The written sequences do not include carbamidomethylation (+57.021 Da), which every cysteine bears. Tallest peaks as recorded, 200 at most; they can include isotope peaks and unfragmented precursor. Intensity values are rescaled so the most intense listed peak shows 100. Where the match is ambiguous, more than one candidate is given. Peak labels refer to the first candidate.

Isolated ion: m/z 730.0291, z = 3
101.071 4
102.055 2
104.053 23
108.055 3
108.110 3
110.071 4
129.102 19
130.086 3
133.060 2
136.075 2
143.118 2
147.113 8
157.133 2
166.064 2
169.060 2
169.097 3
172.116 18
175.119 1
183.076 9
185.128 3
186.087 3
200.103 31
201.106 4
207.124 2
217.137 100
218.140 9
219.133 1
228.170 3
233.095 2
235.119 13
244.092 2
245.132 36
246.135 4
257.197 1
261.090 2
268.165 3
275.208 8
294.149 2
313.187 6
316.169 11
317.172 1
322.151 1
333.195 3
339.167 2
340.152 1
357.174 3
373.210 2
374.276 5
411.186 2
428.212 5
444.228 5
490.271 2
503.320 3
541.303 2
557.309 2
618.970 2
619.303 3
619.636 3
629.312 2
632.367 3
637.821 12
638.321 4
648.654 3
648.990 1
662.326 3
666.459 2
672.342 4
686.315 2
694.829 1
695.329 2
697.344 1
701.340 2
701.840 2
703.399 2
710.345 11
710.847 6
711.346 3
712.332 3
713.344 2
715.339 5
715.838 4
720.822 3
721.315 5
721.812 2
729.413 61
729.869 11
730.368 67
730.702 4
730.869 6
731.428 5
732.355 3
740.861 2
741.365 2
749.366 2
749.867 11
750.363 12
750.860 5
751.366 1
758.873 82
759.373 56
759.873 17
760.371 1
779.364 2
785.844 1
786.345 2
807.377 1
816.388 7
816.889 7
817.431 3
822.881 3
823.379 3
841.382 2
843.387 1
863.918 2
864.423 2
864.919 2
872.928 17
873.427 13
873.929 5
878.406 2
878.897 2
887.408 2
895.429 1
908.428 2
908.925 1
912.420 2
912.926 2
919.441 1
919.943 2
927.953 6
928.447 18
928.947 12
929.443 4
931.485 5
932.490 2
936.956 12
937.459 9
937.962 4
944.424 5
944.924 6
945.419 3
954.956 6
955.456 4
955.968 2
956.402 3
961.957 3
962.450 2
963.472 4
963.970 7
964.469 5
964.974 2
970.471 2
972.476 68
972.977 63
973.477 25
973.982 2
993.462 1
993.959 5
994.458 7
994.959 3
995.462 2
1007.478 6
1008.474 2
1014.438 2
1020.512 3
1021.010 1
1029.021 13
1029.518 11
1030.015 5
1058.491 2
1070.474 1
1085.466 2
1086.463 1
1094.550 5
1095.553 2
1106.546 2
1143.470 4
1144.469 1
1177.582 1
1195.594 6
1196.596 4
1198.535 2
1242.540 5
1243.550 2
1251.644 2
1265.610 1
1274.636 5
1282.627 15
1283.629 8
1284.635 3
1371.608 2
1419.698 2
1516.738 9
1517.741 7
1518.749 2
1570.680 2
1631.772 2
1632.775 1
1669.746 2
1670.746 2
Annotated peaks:
imm. Q	101.071
imm. E	102.055
imm. M	104.053
imm. H	110.071
y1-H2O	129.102
y1-NH3	130.086
imm. Y	136.075
y1	147.113
int(LA-CO)	157.133
int(LA)	185.128
int(NA)	186.087
int(AQ)	200.103
int(AQ) 13C	201.106
int(PH-CO)	207.124
a2	217.137
a2 13C	218.140
int(VK)	228.170
int(PH)	235.119
b2	245.132
b2 13C	246.135
y2-H2O	257.197
y2	275.208
int(LAQ)	313.187
b3	316.169
b3 13C	317.172
int(PHS)	322.151
int(QLD)	357.174
y3	374.276
int(AQLD)	428.212
b4	444.228
y4	503.320
b5	557.309
y5	632.367
y17³⁺	648.654
y17³⁺ 13C	648.990
b6	672.342
b12²⁺	686.315
y12-H2O²⁺	701.340
y12-H2O²⁺ 13C	701.840
y6	703.399
y12²⁺	710.345
y12²⁺ 13C	710.847
y12²⁺ 13C2	711.346
y13-H2O²⁺	749.867
y13-NH3²⁺	750.363
y13-NH3²⁺ 13C	750.860
y13-NH3²⁺ 13C2	751.366
y13²⁺	758.873
y13²⁺ 13C	759.373
y13²⁺ 13C2	759.873
y13²⁺ 13C3	760.371
y14-H2O²⁺	807.377
y14²⁺	816.388
y14²⁺ 13C	816.889
b15²⁺	843.387
y15-H2O²⁺	863.918
y15-NH3²⁺	864.423
y15-NH3²⁺ 13C	864.919
y15²⁺	872.928
y15²⁺ 13C	873.427
y15²⁺ 13C2	873.929
y16-H2O²⁺	927.953
y16-NH3²⁺	928.447
y16-NH3²⁺ 13C	928.947
y16-NH3²⁺ 13C2	929.443
y8	931.485
y8 13C	932.490
y16²⁺	936.956
y16²⁺ 13C	937.459
y16²⁺ 13C2	937.962
y17-H2O²⁺	963.472
y17-NH3²⁺	963.970
y17-NH3²⁺ 13C	964.469
y17-NH3²⁺ 13C2	964.974
y17²⁺	972.476
y17²⁺ 13C	972.977
y17²⁺ 13C2	973.477
y17²⁺ 13C3	973.982
y18-NH3²⁺	1020.512
y18-NH3²⁺ 13C	1021.010
y18²⁺	1029.021
y18²⁺ 13C	1029.518
y18²⁺ 13C2	1030.015
y10-H2O	1177.582
y10	1195.594
y10 13C	1196.596
y11-NH3	1265.610
y11	1282.627
y11 13C	1283.629
y11 13C2	1284.635
y12	1419.698
y13	1516.738
y13 13C	1517.741
y13 13C2	1518.749
y14	1631.772
y14 13C	1632.775
Best match: MLAQLDPHSTYNNAEEVKK (0.99)
PTMs: none; Chemical formula: C94H150N26O32S; Calculated monoisotopic mass: 2187.0630 Da; Intensity explained: 69%; Bond coverage: 17 of 18; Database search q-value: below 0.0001; Observed mass: 2187.065 Da

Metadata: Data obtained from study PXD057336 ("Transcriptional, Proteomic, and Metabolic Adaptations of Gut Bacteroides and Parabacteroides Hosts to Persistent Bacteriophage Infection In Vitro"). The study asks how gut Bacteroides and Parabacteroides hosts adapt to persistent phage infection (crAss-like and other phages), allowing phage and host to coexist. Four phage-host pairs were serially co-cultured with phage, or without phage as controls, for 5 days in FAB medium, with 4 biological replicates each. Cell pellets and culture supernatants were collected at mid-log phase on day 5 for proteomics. Protease: trypsin. MS/MS on Orbitrap Exploris 480, fragmentation by HCD.